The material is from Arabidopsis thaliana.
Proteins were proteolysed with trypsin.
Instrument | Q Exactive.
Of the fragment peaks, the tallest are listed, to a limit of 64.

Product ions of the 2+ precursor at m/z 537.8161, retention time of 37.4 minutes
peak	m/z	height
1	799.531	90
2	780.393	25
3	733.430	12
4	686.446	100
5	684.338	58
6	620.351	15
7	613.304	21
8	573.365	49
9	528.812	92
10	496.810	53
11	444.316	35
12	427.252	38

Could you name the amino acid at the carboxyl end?
The residue is lysine (K).

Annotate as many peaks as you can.
686.446 → y6
528.812 → parent-H2O(2+)
799.531 → y7
684.338 → b6-H2O
573.365 → y5
427.252 → internal ILEA
444.316 → y4
613.304 → b5-H2O

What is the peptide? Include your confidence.
QM[Oxidation]ILEAILK (0.99)

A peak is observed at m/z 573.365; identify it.
The peak at m/z 573.365 belongs to y5, i.e. the last 5 residues (EAILK), charge 1+.

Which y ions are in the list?
y4, y5, y6 and y7.

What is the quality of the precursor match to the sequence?
Calculated m/z: 537.8150; error: +2.0 ppm.

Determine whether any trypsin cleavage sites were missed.
Zero missed sites.